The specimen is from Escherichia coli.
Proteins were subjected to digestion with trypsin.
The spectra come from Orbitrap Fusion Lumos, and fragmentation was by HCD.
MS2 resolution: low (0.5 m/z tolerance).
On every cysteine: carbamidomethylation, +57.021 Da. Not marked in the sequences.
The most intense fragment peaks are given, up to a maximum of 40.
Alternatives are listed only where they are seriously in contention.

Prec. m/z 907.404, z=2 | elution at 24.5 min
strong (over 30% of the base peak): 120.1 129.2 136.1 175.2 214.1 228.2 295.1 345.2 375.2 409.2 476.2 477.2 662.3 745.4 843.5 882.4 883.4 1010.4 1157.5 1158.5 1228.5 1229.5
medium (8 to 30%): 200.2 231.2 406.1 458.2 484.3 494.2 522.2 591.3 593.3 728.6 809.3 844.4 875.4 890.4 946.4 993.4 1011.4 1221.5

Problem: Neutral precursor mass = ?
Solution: It is 1812.793 Da, since (m/z − 1.00728) × 2 gives that value.

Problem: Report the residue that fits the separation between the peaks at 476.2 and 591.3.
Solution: The gap amounts to 115.1; the matching residue is aspartate (D) at residue mass 115.0.

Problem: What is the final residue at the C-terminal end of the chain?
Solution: Arginine, i.e. R.

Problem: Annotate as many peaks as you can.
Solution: y1 175.2; b2 295.1; y3 375.2; b3 409.2; y4-H2O 458.2; y4 476.2; y4 iso1 477.2; a4 494.2; b4 522.2; y5 591.3; b5 593.3; y6 662.3; y7 809.3; y8 946.4; y10 1221.5

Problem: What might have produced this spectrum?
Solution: FM(+15.99)NLAFQHM(+15.99)ADTAER
Estimated confidence: high, 99%

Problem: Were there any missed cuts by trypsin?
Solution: No, none.